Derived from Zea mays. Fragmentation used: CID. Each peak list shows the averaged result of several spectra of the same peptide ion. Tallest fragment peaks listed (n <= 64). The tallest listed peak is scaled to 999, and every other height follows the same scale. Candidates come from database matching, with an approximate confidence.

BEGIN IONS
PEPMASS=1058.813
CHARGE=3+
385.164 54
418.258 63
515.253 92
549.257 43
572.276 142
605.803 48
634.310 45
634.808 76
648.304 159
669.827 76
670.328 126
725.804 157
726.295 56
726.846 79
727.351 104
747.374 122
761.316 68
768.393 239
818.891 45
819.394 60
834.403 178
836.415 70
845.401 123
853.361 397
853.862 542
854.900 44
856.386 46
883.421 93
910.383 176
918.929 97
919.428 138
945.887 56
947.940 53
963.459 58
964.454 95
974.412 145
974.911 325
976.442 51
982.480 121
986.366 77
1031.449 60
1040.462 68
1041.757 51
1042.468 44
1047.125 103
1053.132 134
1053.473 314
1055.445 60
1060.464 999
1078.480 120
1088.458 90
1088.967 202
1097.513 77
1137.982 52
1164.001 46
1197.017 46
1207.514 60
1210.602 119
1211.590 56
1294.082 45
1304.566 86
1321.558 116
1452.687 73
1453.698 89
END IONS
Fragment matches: 418.258: y4, 648.304: y6, 747.374: y7, 834.403: y8, 963.459: y9, 1078.480: y10, 1207.514: y11, 1321.558: y13, 725.804: y14++, 761.316: y15++, 515.253: b4, 572.276: b5, 768.393: b7, 883.421: b8, 982.480: b9, 1097.513: b10, 1210.602: b11, 1453.698: b14, 1060.464: y10-H2O, 1304.566: y13-NH3, 910.383: y18-NH3++, 945.887: y19-NH3++, 974.412: y20-NH3++, 1088.458: y22-NH3++, 1137.982: y23-NH3++, 964.454: b9-H2O, 1053.132: precursor-NH3+++, 726.295: y14++ M+1, 974.911: y20-NH3++ M+1, 1053.473: precursor-NH3+++ M+1, 1088.967: y22-NH3++ M+1, 1211.590: b11 M+1
Peptide: WVTQGPVDVDIGAN(deam)P(ox)SAEGGEDESVDDTAVK (very high)
Chemical formula: C133H204N34O56 | Calculated monoisotopic mass: 3173.4160 Da | Intensity explained: 62% | Order not fixed by the main ion series: W1-Q4, P6-V7, G12-N14, P15-S16, T28-K31